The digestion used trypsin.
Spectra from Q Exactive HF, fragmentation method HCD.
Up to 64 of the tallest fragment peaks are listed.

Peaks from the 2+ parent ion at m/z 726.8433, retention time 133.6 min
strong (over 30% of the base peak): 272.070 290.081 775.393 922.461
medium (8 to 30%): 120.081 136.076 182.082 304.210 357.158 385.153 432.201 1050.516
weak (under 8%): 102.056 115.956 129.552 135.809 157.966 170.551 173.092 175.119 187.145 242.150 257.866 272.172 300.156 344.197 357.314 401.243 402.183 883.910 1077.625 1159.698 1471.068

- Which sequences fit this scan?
  1. EC(+57.02)IQFPFVC(+57.02)PR (high)

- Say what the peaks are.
  a(1) 102.06
Imm-F 120.08
y(1) 175.12
IQ internal 242.15
b(2)-H2O 272.07
y(2) 272.17
b(2) 290.08
PFV internal 344.20
VC(+57.02)P internal 357.16
b(3)-H2O 385.15
C(+57.02)IQ internal 402.18
y(3) 432.20
y(6) 775.39
y(7) 922.46
y(8) 1050.52

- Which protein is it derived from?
  Cartilage acidic protein 1 (CRTAC1, Q9NQ79), residues 562 to 572.

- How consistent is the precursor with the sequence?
  The deviation from the calculated m/z of 726.8418 is +2.1 ppm.

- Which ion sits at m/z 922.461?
  m/z 922.461 is y(7): the last 7 residues (FPFVCPR), charge 1+.

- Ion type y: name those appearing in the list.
  y1, y2, y3, y6, y7 and y8.